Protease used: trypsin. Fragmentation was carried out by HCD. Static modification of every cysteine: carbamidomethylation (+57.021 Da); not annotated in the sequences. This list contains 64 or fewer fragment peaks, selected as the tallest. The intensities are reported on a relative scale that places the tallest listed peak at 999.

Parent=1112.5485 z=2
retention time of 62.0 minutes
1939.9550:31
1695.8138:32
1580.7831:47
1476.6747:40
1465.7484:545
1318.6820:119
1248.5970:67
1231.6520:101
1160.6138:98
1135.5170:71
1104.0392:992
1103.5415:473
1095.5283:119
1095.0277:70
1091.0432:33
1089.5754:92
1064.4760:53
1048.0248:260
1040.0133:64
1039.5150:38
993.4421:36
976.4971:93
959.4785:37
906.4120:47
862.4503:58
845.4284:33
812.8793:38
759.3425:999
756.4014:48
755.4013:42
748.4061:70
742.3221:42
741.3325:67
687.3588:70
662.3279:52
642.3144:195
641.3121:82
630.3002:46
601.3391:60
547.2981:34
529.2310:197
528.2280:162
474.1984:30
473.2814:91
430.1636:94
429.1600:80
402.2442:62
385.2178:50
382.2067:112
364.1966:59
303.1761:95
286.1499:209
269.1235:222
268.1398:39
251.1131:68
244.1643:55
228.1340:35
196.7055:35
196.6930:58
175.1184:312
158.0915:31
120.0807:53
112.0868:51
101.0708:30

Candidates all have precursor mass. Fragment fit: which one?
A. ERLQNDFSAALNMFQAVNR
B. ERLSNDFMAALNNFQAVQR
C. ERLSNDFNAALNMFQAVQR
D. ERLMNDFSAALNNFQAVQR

D
Looking at matched b and y ions, we get 3 for A, 18 for B, 9 for C and 23 for D.

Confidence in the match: high
Labelled peaks:
759.3425 b6
1104.0392 precursor-NH3++
1465.7484 y13
1103.5415 precursor-H2O++
175.1184 y1
1048.0248 y18++
269.1235 b2-NH3
286.1499 b2
1318.6820 y12
382.2067 b3-NH3
1231.6520 y11
1160.6138 y10
303.1761 y2
976.4971 y8
1089.5754 y9
473.2814 y4
1135.5170 b10
748.4061 y6
741.3325 b6-H2O
1248.5970 b11
1040.0133 y18-NH3++ isotope
402.2442 y3
601.3391 y5
862.4503 y7
1064.4760 b9
120.0807 imm F
112.0868 imm R-NH3
385.2178 y3-NH3
1580.7831 y14
906.4120 b7
742.3221 b6-NH3
1476.6747 b13
268.1398 b2-H2O
1039.5150 y18-NH3++
993.4421 b8
228.1340 internal LN
845.4284 y7-NH3
158.0915 y1-NH3
474.1984 internal LMND
101.0708 imm Q